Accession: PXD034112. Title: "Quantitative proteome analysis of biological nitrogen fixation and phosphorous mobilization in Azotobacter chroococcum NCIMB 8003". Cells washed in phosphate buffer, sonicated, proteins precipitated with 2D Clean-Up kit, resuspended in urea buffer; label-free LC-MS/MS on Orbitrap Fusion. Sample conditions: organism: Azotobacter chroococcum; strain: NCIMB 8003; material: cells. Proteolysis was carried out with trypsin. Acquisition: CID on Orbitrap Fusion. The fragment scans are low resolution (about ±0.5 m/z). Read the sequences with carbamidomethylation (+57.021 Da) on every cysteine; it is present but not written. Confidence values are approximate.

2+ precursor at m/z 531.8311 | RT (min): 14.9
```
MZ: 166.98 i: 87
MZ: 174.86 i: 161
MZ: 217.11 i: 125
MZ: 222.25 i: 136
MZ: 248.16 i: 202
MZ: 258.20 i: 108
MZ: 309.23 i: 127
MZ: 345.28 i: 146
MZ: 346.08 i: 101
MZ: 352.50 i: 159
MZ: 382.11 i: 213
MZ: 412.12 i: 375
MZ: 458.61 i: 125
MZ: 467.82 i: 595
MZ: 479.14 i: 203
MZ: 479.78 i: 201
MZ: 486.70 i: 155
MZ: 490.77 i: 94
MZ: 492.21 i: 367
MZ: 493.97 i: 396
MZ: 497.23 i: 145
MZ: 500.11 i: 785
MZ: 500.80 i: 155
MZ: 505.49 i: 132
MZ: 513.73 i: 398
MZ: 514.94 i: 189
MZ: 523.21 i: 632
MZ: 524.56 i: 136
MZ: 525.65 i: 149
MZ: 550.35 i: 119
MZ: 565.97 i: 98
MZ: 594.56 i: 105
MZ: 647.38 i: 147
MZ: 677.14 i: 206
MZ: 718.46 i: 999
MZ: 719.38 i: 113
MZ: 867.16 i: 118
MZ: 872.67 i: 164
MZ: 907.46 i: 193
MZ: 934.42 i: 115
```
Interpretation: KPRPAPAPTK (secure)
Calculated monoisotopic mass: 1061.6346 Da | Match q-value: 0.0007 | Observed mass: 1061.648 Da | Order not shown by the fragments: P2-R3, T9-K10
Peaks accounted for: b7 at 718.46 | precursor-H2O 2+ at 523.21 | y9 2+ at 467.82 | b3 at 382.11 | b4 at 479.14 | y2 at 248.16 | b6 at 647.38 | y3 at 345.28 | b5 at 550.35 | y9 at 934.42 | b7 13C at 719.38